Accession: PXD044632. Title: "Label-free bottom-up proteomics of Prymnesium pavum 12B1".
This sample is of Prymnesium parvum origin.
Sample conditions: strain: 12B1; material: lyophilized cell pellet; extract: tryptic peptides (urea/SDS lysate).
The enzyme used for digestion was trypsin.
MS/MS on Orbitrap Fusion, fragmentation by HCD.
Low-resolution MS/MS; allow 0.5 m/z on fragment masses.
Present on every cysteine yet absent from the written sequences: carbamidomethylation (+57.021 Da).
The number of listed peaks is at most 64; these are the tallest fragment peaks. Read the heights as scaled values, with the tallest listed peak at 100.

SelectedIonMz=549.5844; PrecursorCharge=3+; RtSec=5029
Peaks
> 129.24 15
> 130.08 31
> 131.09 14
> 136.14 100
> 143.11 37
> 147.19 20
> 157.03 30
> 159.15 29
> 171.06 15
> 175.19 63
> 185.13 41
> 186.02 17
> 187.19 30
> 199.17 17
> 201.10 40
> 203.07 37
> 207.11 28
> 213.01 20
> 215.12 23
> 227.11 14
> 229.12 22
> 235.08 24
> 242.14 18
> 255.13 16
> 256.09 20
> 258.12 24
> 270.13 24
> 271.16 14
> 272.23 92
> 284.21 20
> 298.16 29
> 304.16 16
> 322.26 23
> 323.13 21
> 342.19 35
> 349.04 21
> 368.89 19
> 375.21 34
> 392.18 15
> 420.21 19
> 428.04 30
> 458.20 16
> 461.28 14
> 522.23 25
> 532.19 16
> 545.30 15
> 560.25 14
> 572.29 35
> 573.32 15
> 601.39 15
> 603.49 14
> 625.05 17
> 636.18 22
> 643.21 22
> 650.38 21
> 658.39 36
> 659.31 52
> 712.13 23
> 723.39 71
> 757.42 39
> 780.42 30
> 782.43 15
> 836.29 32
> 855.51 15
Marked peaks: immonium Y at 136.14, y1-H2O at 157.03, y1 at 175.19, a2 at 207.11, b2 at 235.08, y2-H2O at 304.16, y2 at 322.26, b3 at 349.04, b4 at 420.21, y4 at 522.23, y5 at 636.18, b6 at 712.13, y6 at 723.39, y7 at 836.29
Possible identities:
1. YANAYEVLSNAEM(+15.99)R 0.99
PTMs: oxidation on M13 | Elemental formula: C70H107N19O25S | Error: -5.6 ppm | Explained intensity: 29% | Backbone bonds with an ion: 10 of 13 | Protein match: J domain-containing protein (AB1Y20_016849, A0AB34IDJ8) | Location: 93-106